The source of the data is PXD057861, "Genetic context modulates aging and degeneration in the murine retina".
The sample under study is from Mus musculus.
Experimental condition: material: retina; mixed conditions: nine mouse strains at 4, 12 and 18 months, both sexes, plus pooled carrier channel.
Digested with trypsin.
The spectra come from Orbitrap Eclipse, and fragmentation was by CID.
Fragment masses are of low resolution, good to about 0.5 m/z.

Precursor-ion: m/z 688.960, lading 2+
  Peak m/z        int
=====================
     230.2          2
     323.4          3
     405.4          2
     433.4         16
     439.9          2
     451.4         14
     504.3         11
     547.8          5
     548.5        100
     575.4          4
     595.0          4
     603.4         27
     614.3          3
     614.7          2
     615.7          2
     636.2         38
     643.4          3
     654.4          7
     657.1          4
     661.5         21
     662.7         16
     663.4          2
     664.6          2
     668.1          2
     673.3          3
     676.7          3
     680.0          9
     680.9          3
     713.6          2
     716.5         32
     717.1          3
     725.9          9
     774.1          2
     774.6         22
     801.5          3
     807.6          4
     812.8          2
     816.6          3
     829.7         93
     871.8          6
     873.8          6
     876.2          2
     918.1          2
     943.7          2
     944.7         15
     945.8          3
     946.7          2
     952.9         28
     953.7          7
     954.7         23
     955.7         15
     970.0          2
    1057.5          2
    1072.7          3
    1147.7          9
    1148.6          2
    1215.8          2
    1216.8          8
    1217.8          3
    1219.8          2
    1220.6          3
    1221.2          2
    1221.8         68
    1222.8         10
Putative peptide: (+304.21)-QAVLLPK(+304.21)
Probability correct: 0.99
Mods: a TMTpro tag on the N-terminus and a TMTpro tag on K7; Formula: C52[13C]14H115N11[15N]4O15; Calculated monoisotopic mass: 1375.9048 Da; Intensity explained: 53%; Bond coverage: 6 of 6; Termini: one end was not made by the enzyme
Annotated peaks: 451.4: y1, 548.5: y2, 661.5: y3, 774.6: y4, 873.8: y5, 944.7: y6, 504.3: b2, 603.4: b3, 716.5: b4, 829.7: b5, 405.4: a1, 575.4: a3, 433.4: b1 or y1-H2O, 680.0: p-H2O(2+), 945.8: y6 iso1